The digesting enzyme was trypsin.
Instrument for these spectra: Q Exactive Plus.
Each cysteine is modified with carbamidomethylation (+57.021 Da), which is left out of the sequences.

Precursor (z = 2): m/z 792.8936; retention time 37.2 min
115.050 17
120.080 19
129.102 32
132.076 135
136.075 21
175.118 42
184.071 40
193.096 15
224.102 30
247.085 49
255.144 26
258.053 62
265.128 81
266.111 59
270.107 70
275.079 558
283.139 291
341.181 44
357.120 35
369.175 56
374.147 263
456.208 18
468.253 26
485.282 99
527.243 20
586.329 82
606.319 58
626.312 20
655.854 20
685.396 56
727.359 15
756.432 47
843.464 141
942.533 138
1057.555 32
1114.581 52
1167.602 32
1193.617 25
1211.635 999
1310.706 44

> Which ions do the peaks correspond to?
175.12 (y1) | 485.28 (y5) | 586.33 (y6) | 685.40 (y7) | 756.43 (y8) | 843.46 (y9) | 942.53 (y10) | 1057.56 (y11) | 1114.58 (y12) | 1211.64 (y13) | 606.32 (y13++) | 1310.71 (y14) | 655.85 (y14++) | 275.08 (b2) | 374.15 (b3) | 468.25 (y5-NH3) | 1193.62 (y13-H2O) | 727.36 (y15-NH3++) | 258.05 (b2-NH3) | 357.12 (b3-NH3) | 247.09 (a2) | 115.05 (internal-GG) | 270.11 (internal-PGD) | 369.18 (internal-VPGD) | 456.21 (internal-PGDVS) | 527.24 (internal-PGDVSA)

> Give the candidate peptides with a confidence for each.
NCVPGDVSAVTPGGVR (99%)

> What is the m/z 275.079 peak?
It is b2 at m/z 275.079: the first 2 residues (NC), charge 1+.

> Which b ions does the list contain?
b2 and b3.

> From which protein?
Serine hydroxymethyltransferase (PTTT1_LOCUS44092, A0A8J9TKJ8), residues 363 to 378.